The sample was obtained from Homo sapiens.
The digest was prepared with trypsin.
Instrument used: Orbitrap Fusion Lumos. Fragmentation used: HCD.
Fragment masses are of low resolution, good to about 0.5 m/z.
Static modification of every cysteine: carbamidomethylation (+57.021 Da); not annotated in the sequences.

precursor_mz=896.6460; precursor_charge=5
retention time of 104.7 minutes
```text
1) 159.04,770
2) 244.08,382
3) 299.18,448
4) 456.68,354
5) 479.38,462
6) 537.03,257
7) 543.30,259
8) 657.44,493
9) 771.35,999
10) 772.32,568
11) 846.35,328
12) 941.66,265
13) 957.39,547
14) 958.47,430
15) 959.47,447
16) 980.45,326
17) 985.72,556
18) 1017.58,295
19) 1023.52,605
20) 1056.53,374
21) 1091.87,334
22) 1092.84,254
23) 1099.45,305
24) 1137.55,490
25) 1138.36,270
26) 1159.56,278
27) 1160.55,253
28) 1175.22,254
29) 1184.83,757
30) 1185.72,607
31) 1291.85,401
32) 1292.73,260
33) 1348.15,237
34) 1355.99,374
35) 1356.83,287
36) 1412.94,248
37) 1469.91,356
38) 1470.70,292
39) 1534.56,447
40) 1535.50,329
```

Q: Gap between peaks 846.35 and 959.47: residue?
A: Peak-to-peak difference 113.12; matches leucine or isoleucine (L/I), residue mass 113.08.

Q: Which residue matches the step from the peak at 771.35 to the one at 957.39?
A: With a residue mass of 186.08, tryptophan (W) matches the gap of 186.04.

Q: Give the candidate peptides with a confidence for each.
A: RAAPFNNWLDGAVEDLQDVWLVHSVEETQSLLTAHDQFK
Confidence: high, 99%
Lower-ranked matches: none

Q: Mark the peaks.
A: 159.04 is imm(W) | 299.18 is b3 | 479.38 is b8(2+) | 537.03 is y9(2+) | 543.30 is b5 | 657.44 is b12(2+) or b6 | 771.35 is b7 | 772.32 is b7 M+1 | 846.35 is y7 | 957.39 is b8 | 959.47 is y8 | 980.45 is y25(3+) | 985.72 is y17(2+) | 1017.58 is y26-17(3+) or y26-18(3+) | 1023.52 is y26(3+) | 1056.53 is b19(2+) | 1091.87 is y19(2+) | 1137.55 is y30(3+) | 1159.56 is y10 | 1160.55 is y10 M+1 | 1175.22 is y31(3+) | 1184.83 is y20(2+) | 1291.85 is y22(2+) | 1355.99 is y23(2+) | 1469.91 is y25(2+) | 1534.56 is y26(2+)

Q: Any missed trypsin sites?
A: The peptide has 1, after R1.